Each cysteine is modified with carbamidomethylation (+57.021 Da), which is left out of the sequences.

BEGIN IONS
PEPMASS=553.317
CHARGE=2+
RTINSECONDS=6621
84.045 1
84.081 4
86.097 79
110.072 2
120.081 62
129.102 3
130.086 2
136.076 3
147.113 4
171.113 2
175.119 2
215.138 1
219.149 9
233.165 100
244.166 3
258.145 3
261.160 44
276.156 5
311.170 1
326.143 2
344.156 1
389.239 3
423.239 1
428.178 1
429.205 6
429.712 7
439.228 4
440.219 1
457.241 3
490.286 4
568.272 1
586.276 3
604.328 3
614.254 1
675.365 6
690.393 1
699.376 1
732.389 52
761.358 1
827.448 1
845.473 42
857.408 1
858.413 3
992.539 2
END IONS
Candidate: IFIGANTLEK (99%)
Mods: none | Chemical formula: C51H84N12O15 | Monoisotopic mass: 1104.6179 Da | Intensity explained: 88% | Cleavages seen: 9 of 9 | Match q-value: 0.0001 | Residues whose order the peaks leave open: none
Peak labels: 147.11 [y1], 276.16 [y2], 389.24 [y3], 490.29 [y4], 604.33 [y5], 675.37 [y6], 732.39 [y7], 845.47 [y8], 423.24 [y8^2], 992.54 [y9], 261.16 [b2], 129.10 [y1-H2O], 130.09 [y1-NH3], 258.15 [y2-H2O], 699.38 [b7-H2O], 233.17 [a2], 171.11 [internal IG], 215.14 [internal TL], 344.16 [internal GANT], 84.05 [imm. E-H2O], 84.08 [imm. K-NH3], 86.10 [imm. L/I], 120.08 [imm. F]

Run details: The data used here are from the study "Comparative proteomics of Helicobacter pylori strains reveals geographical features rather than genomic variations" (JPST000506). Experimental condition: organism: Helicobacter pylori. Proteins were proteolysed with trypsin.